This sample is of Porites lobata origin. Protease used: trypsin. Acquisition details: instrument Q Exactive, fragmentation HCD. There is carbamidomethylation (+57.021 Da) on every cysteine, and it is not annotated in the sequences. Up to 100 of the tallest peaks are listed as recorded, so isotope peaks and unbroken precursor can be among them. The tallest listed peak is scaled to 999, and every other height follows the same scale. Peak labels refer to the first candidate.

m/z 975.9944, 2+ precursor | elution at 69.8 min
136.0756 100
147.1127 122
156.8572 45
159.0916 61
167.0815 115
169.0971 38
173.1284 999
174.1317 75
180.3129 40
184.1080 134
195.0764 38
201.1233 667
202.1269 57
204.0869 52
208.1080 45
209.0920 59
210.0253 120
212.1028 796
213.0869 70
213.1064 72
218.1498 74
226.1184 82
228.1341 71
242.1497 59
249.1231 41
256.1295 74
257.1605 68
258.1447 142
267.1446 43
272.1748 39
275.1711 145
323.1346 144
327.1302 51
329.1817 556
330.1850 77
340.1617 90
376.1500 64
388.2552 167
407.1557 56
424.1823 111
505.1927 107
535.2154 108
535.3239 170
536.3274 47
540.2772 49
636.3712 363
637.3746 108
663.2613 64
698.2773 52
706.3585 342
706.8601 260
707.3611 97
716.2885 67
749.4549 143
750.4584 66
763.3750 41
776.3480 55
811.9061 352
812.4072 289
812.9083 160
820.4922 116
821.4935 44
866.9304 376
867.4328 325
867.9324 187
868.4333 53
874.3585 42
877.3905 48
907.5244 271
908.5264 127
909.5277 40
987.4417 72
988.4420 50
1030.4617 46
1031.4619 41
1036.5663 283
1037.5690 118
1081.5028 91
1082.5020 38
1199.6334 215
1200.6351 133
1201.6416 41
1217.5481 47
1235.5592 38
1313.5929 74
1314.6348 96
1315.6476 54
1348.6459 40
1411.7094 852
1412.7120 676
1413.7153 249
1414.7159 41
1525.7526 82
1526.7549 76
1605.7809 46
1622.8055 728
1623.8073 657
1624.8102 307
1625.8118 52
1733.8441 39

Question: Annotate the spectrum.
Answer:
147.11: y_1 +K
275.17: y_2 +Q
388.26: y_3 +L
535.32: y_4 +F
636.37: y_5 +T
749.45: y_6 +I
820.49: y_7 +A
907.52: y_8 +S
1036.57: y_9 +E
1199.63: y_10 +Y
1411.71: y_12 +PD
706.36: y_12++
1525.75: y_13 +N
763.38: y_13++
1622.81: y_14 +P
811.91: y_14++
201.12: b_2 +TV
329.18: b_3 +Q
540.28: b_5 +PN
257.16: y_2-H2O
258.14: y_2-NH3
1605.78: y_14-NH3
1733.84: y_15-NH3
866.93: y_15-H2O++
173.13: a_2
184.11: int(PN-CO)
212.10: int(PN)
213.09: int(PD)
226.12: int(QP)
228.13: int(VQ)
242.15: int(LQ)
249.12: int(TF)
327.13: int(NPD)
340.16: int(QPN)
376.15: int(PDY)
424.18: int(PNPD)
505.19: int(PDYE)
663.26: int(PDYESA)
716.29: int(PNPDYE)
136.08: imm Y
174.13: a_2 isotope
202.13: b_2 isotope
213.11: int(PN) isotope
330.19: b_3 isotope
536.33: y_4 isotope
637.37: y_5 isotope
706.86: y_12++ isotope
707.36: y_12++ 2nd isotope
750.46: y_6 isotope
812.41: y_14++ isotope
812.91: y_14++ 2nd isotope
821.49: y_7 isotope
867.43: y_15-H2O++ isotope
867.93: y_15-H2O++ 2nd isotope
868.43: y_15-H2O++ 3rd isotope
908.53: y_8 isotope
909.53: y_8 2nd isotope
1037.57: y_9 isotope
1200.64: y_10 isotope
1201.64: y_10 2nd isotope
1412.71: y_12 isotope
1413.72: y_12 2nd isotope
1414.72: y_12 3rd isotope
1526.75: y_13 isotope
1623.81: y_14 isotope
1624.81: y_14 2nd isotope
1625.81: y_14 3rd isotope

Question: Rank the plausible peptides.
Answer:
* TVQPNPDYESAITFLQK [confident, 99%]

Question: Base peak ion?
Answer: Assignment for m/z 173.1284: a_2, i.e. the first 2 residues (TV), charge 1+, minus CO.